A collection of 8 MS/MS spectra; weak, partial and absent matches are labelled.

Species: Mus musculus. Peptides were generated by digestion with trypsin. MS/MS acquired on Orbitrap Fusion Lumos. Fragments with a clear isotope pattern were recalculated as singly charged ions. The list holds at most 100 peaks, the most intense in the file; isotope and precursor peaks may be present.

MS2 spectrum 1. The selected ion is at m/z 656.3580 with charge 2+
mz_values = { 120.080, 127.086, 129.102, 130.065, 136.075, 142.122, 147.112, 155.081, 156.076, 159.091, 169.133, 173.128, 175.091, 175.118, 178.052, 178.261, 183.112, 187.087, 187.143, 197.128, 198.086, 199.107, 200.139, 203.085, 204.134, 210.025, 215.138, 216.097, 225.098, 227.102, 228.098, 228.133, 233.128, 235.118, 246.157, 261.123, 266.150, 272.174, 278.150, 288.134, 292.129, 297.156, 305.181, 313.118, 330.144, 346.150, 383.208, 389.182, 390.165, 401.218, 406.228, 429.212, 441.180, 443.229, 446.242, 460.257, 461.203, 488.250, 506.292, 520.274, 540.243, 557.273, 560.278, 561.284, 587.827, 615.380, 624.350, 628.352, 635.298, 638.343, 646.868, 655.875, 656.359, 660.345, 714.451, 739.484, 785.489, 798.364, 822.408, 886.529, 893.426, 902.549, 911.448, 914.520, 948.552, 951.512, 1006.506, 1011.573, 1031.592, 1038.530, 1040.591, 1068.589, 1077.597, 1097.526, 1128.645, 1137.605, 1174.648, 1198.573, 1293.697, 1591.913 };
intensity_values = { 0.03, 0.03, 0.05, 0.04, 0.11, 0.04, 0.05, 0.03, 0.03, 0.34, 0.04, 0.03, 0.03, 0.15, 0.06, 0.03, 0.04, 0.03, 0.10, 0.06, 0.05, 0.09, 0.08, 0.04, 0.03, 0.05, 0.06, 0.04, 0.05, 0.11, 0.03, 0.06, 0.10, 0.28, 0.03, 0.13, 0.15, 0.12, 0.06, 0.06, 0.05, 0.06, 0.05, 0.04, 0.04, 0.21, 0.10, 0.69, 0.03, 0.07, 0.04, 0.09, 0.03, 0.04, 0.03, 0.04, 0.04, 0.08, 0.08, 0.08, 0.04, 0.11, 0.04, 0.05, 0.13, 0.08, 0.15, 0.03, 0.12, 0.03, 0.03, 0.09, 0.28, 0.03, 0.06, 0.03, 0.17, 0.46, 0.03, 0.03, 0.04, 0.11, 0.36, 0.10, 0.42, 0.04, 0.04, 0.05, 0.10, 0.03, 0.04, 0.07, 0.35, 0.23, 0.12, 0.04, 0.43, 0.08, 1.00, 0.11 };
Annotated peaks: y10 = 1174.648; y8 = 948.552; y9 = 1077.597; precursor++ = 656.359; b2 = 235.118; b3-H2O = 346.150; y7 = 785.489; y1 = 175.118; y10++ = 587.827; imm(Y) = 136.075; y5 = 615.380; y6 = 714.451; b9-H2O = 1006.506; int(PEYA) = 461.203; b10 = 1137.605; int(PEY) = 390.165
Proposed peptide: HPEYAVS(fo)VLLR
Match confidence: fairly confident
From protein: Albumin (ALB, P02769)

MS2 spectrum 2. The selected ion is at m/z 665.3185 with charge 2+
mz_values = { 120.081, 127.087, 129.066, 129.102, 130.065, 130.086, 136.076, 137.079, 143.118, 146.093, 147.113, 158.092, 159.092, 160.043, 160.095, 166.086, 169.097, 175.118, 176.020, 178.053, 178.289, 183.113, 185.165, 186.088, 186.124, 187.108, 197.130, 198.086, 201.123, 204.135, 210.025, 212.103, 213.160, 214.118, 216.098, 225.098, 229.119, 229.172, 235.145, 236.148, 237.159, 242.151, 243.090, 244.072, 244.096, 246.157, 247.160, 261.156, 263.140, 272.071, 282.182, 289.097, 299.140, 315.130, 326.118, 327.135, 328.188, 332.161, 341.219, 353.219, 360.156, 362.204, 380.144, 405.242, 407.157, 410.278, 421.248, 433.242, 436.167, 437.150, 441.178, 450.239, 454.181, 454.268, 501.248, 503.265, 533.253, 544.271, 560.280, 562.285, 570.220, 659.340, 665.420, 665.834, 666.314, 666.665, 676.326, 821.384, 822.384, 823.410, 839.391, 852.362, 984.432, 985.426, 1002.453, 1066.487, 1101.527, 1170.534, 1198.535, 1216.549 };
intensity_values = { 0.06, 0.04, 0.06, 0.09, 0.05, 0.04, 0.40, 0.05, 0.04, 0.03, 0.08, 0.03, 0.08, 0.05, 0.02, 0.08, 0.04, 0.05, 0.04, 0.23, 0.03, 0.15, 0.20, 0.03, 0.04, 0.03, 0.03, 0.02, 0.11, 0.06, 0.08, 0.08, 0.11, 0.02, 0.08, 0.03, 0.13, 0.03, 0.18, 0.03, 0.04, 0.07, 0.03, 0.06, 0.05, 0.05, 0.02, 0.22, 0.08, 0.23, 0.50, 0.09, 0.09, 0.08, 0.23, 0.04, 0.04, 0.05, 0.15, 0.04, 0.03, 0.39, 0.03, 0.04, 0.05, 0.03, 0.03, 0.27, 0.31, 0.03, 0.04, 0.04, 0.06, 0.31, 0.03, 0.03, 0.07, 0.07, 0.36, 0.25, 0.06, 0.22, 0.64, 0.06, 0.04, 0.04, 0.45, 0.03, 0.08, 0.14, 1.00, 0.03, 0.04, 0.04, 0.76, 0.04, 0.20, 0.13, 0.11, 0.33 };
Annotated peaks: y8 = 839.391; y9 = 1002.453; y7 = 676.326; imm(Y) = 136.076; y4 = 362.204; y11 = 1216.549; y5 = 433.242; y6 = 562.285; y3 = 261.156; y10 = 1101.527; int(VY-CO) = 235.145; b2 = 229.119; a2 = 201.123; y11-H2O = 1198.535; int(YY-CO) = 299.140; y1-H2O = 129.102; int(NEA) = 315.130; y1 = 147.113; int(TGG) = 216.098; int(VY) = 263.140; y6-H2O = 544.271; y2 = 204.135; int(YYNE) = 570.220; imm(Y) isotope = 137.079; int(YNE) = 407.157; y2-H2O = 186.124; y9-NH3 = 985.426; int(YY) = 327.135; int(YYN) = 441.178; b3 = 328.188; y1-NH3 = 130.086; int(VY-CO) isotope = 236.148; y8-H2O = 821.384; y2-NH3 = 187.108; int(TGG-H2O) = 198.086
Proposed peptide: IS(fo)VYYNEATGGK
Match confidence: fairly confident
From protein: Tubulin beta-5 chain (Tubb5, P99024)

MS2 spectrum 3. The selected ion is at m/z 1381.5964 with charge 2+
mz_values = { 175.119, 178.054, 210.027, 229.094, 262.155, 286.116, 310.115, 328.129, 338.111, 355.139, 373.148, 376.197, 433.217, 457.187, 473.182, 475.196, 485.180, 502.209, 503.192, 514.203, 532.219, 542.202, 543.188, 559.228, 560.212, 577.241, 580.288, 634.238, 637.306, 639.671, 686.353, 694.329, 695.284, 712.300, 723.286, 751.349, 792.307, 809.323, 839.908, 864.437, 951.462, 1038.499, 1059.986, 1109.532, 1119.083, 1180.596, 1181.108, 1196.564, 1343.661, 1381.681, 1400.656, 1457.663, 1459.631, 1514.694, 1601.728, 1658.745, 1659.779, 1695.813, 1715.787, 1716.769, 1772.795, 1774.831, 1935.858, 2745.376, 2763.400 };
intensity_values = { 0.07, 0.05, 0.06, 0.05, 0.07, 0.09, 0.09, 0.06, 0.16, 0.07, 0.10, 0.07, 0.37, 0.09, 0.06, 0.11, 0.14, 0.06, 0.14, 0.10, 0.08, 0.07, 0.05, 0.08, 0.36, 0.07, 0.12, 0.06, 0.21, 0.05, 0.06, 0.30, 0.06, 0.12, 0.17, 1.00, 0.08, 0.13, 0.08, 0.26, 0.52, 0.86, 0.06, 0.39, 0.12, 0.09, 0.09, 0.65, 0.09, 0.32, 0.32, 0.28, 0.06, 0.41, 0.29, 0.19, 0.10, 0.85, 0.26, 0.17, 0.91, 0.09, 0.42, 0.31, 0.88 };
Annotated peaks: none
Proposed peptide: no peptide assigned

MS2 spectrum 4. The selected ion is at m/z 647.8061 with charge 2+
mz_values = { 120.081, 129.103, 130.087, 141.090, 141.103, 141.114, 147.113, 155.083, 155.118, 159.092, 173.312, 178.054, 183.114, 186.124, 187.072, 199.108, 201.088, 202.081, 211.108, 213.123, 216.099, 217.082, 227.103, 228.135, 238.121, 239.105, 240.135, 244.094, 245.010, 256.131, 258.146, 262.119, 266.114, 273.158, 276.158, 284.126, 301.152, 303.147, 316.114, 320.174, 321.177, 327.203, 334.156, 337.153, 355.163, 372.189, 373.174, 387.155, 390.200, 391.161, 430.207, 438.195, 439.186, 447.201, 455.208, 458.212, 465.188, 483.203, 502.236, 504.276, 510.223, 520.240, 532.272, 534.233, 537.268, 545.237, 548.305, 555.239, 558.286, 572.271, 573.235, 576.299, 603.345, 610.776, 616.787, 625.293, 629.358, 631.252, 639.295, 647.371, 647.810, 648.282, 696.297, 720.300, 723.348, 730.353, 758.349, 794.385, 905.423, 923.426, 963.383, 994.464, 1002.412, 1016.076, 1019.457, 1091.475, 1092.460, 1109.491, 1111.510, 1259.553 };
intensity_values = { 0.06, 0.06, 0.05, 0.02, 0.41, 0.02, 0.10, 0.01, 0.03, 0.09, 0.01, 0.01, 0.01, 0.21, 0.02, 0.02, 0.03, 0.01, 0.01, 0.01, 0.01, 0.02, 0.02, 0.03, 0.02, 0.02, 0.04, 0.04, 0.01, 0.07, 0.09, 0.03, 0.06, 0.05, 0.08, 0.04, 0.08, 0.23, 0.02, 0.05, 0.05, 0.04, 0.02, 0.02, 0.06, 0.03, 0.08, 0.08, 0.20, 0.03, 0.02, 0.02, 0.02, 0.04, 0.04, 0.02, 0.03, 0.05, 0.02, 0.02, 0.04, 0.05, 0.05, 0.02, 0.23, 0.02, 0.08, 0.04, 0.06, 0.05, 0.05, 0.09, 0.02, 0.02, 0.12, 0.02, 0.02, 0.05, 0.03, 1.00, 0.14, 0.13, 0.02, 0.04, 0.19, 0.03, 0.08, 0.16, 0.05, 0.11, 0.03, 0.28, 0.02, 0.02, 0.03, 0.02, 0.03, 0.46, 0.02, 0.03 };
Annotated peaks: y9 = 1109.491; y8 = 994.464; y4 = 537.268; b1 = 186.124; y3 = 390.200; y5 = 723.348; y6 = 794.385; precursor++ = 647.810; y7 = 923.426; y1 = 147.113; imm(W) = 159.092; y2-H2O = 258.146; int(DAEA) = 387.155; y2 = 276.158; b2 = 301.152; y3-NH3 = 373.174; b6 = 758.349; y1-H2O = 129.103; imm(F) = 120.081; b3-NH3 = 355.163; y4-NH3 = 520.240; y1-NH3 = 130.087; b5 = 572.271; b7 = 905.423; a2 = 273.158; b2-NH3 = 284.126; int(NE) = 244.094; int(FNE) = 391.161; precursor-NH3++ = 639.295; int(FN) = 262.119; a6 = 730.353; b8 = 1019.457; y9-NH3 = 1092.460; int(AE) = 201.088; b3 = 372.189; int(DAE) = 316.114; int(EAWF) = 534.233; int(DA) = 187.072; int(WF) = 334.156; y9-H2O = 1091.475; int(NE-CO) = 216.099
Proposed peptide: (cam)-KDAEAWFNEK
Match confidence: fairly confident
From protein: Keratin, type I cytoskeletal 10 (KRT10, P13645)

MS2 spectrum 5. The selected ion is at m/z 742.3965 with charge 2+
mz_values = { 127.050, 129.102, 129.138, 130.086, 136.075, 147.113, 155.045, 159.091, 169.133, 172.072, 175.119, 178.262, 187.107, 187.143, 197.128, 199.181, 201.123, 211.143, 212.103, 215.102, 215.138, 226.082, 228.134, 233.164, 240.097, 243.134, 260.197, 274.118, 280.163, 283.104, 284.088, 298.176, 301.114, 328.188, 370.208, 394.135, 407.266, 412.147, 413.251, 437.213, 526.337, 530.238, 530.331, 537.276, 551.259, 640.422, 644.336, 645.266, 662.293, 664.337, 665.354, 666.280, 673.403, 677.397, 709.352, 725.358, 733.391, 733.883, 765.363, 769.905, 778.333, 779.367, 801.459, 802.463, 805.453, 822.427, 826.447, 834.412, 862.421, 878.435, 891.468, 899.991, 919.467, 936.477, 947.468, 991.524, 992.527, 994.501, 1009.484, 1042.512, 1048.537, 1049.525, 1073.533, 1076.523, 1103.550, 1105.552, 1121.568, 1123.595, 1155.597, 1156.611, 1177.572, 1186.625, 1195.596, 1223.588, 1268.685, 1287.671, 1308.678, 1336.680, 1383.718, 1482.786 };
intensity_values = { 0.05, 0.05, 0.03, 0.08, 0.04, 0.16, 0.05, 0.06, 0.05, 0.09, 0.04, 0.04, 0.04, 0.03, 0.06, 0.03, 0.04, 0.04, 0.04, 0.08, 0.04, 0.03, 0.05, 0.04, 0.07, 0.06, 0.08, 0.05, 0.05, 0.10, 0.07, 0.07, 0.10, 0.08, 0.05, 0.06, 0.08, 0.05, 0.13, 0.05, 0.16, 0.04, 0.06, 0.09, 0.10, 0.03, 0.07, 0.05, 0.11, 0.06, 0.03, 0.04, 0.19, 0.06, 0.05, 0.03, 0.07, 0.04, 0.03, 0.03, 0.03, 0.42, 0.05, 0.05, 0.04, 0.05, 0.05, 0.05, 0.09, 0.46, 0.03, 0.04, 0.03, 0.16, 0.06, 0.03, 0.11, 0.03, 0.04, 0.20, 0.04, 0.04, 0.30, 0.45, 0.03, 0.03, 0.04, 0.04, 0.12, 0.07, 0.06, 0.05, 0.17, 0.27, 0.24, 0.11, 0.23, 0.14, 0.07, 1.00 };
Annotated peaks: y8 = 1073.533; y7 = 936.477; y10 = 1287.671; y8++ = 537.276; precursor-H2O++ = 733.391; b3 = 298.176; y10++ = 644.336; b2 = 197.128; y9 = 1186.625; y6 = 822.427; a2 = 169.133; b3-H2O = 280.163; y5 = 709.352; precursor-NH3++ = 733.883; y1 = 175.119; imm(Y) = 136.075
Proposed peptide: PVTIHNLEEYLR
Match confidence: fairly confident
From protein: E3 ubiquitin-protein ligase TRIP12 (Trip12, G5E870)

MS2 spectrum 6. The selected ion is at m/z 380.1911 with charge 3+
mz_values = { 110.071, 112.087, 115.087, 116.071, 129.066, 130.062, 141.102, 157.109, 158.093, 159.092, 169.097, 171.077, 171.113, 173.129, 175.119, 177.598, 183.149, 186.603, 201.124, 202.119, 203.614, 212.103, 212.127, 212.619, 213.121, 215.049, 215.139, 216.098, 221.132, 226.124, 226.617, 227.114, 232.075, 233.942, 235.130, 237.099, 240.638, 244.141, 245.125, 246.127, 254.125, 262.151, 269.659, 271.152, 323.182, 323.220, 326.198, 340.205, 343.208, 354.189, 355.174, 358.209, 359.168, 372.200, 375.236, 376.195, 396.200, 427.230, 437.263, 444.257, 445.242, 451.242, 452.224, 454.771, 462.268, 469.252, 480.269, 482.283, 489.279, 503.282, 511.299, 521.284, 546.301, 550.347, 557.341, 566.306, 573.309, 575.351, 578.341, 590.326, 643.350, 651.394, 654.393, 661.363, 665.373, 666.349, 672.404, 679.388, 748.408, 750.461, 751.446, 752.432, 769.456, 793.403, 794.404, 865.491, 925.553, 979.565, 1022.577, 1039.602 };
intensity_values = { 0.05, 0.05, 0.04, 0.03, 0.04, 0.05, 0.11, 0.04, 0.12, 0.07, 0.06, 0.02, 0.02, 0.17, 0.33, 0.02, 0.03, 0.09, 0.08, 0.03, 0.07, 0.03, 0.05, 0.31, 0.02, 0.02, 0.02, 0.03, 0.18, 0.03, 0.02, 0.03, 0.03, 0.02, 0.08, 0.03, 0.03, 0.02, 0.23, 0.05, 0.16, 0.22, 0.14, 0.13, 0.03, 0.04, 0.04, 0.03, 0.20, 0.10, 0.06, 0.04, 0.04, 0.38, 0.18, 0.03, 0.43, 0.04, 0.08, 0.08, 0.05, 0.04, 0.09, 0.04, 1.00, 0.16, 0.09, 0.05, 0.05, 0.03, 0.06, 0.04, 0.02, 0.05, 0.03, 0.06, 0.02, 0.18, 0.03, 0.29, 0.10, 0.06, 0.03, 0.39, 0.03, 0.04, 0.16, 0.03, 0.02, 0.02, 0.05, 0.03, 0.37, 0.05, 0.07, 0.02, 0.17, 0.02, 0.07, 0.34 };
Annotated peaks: y1 = 175.119; y3 = 343.208; y1-NH3 = 158.093; y4 = 480.269; y7 = 794.404; imm(W) = 159.092; imm(H) = 110.071; imm(R-NH3) = 112.087; y1-H2O = 157.109; y5 = 666.349; b2 = 232.075; y4++ = 240.638
Proposed peptide: AC(cam)IGAWHPAR
Match confidence: leaning

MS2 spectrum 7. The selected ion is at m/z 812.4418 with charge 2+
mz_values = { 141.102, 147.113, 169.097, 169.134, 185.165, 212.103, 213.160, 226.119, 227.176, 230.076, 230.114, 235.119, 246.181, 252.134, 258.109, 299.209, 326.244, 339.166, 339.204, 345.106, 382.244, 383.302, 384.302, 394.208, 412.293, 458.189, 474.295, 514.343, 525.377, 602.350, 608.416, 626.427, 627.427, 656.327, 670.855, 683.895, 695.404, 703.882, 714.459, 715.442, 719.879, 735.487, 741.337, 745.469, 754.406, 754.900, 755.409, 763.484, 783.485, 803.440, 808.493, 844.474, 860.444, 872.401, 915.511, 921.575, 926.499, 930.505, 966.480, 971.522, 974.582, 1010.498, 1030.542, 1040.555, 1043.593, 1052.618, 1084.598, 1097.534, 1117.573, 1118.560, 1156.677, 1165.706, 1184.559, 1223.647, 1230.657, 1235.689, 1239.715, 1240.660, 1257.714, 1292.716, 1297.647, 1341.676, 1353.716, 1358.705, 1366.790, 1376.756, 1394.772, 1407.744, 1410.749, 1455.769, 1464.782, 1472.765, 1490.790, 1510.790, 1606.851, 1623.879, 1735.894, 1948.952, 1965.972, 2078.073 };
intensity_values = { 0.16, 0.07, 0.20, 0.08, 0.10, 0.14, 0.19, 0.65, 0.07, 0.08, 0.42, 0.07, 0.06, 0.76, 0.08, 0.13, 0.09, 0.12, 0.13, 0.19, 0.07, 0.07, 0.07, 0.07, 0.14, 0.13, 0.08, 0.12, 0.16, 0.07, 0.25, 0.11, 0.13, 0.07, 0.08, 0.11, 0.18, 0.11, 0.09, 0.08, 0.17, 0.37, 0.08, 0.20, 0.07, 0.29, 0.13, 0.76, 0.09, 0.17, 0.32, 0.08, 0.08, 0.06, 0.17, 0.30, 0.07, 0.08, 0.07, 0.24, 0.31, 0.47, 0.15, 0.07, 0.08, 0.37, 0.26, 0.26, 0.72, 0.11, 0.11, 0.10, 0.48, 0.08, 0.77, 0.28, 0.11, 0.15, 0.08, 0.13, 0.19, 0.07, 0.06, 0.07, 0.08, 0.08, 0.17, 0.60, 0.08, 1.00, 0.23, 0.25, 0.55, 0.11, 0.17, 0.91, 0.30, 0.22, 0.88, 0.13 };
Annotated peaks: y13 = 1455.769; y11 = 1230.657; y10 = 1117.573; y14-H2O++ = 754.900; b2 = 169.097; y13-NH3++ = 719.879; y8 = 915.511; a2 = 141.102; y9 = 1030.542; int(PQI) = 339.204; y4 = 474.295; y7 = 844.474; y12-H2O++ = 670.855; y1 = 147.113; y5 = 602.350; b4 = 394.208; y12 = 1358.705; y2 = 246.181
Proposed peptide: PAPQISDAELQEVVK
Match confidence: fairly confident

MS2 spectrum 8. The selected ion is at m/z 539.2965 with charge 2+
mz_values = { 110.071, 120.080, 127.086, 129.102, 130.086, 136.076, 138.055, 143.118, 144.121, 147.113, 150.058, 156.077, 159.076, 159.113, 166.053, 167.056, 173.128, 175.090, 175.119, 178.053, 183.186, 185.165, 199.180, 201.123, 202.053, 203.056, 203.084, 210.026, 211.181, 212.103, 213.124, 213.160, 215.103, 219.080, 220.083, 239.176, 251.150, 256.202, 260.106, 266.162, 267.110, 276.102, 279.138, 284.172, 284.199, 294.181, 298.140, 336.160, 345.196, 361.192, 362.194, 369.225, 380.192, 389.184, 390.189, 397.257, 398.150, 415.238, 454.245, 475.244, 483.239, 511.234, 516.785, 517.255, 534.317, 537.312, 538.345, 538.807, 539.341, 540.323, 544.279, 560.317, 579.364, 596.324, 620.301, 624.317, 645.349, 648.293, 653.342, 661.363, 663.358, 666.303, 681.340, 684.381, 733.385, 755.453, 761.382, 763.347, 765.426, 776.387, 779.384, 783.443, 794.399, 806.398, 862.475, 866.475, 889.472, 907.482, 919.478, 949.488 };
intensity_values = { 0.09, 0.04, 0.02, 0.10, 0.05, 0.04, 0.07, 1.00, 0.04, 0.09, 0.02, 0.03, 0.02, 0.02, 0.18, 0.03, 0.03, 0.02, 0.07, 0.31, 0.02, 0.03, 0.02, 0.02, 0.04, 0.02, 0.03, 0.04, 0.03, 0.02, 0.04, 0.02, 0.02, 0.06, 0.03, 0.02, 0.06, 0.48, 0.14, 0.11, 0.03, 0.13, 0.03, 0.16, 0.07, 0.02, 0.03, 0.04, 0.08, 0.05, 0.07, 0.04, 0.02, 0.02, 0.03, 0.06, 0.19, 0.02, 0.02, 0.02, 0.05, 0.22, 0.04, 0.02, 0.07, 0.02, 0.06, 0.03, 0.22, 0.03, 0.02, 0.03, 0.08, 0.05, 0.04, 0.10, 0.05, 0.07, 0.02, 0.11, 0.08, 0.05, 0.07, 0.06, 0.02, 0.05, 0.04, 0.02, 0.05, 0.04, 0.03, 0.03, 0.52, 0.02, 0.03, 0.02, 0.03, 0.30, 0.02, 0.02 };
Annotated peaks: a1 = 143.118; y6 = 794.399; a2 = 256.202; y7 = 907.482; int(LMEH) = 511.234; int(MEH) = 398.150; y2 = 284.172; y2-H2O = 266.162; y1-H2O = 129.102; y1 = 147.113; imm(H) = 110.071; y5 = 663.358; b2 = 284.199; b5 = 681.340; y4 = 534.317; int(HI) = 251.150; y3 = 397.257; y5-H2O = 645.349; y1-NH3 = 130.086; y6-H2O = 776.387; a1 isotope = 144.121; y7-H2O = 889.472; int(EH) = 267.110; a5 = 653.342; int(EHIH) = 517.255; b4 = 544.279; y7++ = 454.245; int(EHI) = 380.192; b3 = 415.238
Proposed peptide: (cam)-ILMEHIHK
Match confidence: fairly confident
From protein: Large ribosomal subunit protein eL19 (Rpl19, P84099)